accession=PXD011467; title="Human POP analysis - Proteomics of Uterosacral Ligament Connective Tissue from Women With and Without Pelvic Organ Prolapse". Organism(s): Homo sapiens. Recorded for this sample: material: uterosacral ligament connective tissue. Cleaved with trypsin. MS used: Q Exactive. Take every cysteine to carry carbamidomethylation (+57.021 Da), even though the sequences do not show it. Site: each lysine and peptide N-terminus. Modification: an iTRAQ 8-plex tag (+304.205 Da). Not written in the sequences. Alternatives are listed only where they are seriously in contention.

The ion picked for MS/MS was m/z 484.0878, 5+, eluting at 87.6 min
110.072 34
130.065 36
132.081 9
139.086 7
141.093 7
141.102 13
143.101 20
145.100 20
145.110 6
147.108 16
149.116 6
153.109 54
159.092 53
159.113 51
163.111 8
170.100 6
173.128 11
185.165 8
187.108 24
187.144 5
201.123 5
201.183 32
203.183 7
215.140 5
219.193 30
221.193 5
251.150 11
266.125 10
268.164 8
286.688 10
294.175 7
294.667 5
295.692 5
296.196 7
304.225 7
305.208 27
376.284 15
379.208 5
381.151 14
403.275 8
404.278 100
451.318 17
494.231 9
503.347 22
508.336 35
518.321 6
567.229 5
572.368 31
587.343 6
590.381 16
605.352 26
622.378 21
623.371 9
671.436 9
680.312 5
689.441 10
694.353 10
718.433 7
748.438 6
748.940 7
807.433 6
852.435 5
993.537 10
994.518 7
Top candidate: VVSVLTVLHQDWLNGK
Estimated probability: 0.99
Runners-up: none close
Modified residues: only the fixed ones | Monoisotopic mass: 2415.4099 Da | Precursor error: -3.0 ppm | Share of listed intensity explained: 58% | Backbone bonds with an ion: 8 of 15 | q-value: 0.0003 | Stretches of unproven order: L5-D11, W12-L13
Annotated peaks:
H immonium 110.072
W immonium 159.092
VS-CO internal 159.113
TV-CO internal 173.128
VS internal 187.108
TV internal 201.123
LH internal 251.150
HQ internal 266.125
cleaved tag 305.208
a1 376.284
LHQ internal 379.208
HQD internal 381.151
b1 404.278
y1 451.318
LHQD internal 494.231
b2 503.347
y2 508.336
HQDW internal 567.229
b3-H2O 572.368
b3 590.381
y3-NH3 605.352
y3 622.378
b4-H2O 671.436
b4 689.441
y4-NH3 718.433
b11++ 748.438
b11++ isotope 748.940